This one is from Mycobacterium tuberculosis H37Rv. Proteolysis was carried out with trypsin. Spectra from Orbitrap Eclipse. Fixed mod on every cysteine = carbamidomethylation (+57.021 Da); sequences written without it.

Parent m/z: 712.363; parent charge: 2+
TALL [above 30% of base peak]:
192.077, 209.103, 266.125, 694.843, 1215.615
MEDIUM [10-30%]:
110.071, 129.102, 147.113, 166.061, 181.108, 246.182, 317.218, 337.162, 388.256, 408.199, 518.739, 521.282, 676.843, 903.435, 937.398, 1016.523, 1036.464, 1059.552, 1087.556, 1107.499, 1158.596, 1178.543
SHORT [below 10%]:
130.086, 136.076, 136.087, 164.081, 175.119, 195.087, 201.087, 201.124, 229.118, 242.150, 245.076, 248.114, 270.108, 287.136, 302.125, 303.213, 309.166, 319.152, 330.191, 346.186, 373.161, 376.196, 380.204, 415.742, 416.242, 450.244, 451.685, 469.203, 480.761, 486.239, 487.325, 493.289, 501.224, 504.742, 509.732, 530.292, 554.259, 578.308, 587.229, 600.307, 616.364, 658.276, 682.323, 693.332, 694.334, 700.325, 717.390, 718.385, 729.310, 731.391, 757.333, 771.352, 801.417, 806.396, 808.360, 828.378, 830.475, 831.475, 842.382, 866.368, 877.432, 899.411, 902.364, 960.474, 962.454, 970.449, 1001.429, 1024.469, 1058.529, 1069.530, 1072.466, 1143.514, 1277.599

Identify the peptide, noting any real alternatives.
AHGAALGDDEVAAVK, very strong

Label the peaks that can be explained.
- b2, 209.103
- y13, 1215.615
- b3, 266.125
- y9, 903.435
- b10, 937.398
- a2, 181.108
- b4, 337.162
- y4, 388.256
- b5, 408.199
- y10, 1016.523
- y14++, 676.843
- y11, 1087.556
- b6, 521.282
- y2, 246.182
- immonium H, 110.071
- y1, 147.113
- b12, 1107.499
- y3, 317.218
- b13, 1178.543
- y1-H2O, 129.102
- b11, 1036.464
- y12, 1158.596
- b11++, 518.739
- y1-NH3, 130.086
- y5, 487.325
- internal-EV, 229.118
- b10++, 469.203
- y7, 731.391
- internal-EV-CO, 201.124
- b9, 808.360
- a6, 493.289
- a4, 309.166
- b3-H2O, 248.114
- y6, 616.364
- a5, 380.204
- internal-HG, 195.087
- b12++, 554.259
- b8, 693.332
- internal-DE, 245.076
- internal-ALG, 242.150
- b14, 1277.599
- b7, 578.308
- b4-H2O, 319.152
- b11-H2O++, 509.732

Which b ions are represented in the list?
b2, b3, b4, b5, b6, b7, b8, b9, b10, b11, b12, b13 and b14.

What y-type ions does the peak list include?
y1, y2, y3, y4, y5, y6, y7, y9, y10, y11, y12, y13 and y14.

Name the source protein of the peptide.
Transketolase (tkt, P9WG25), residues 282 to 296.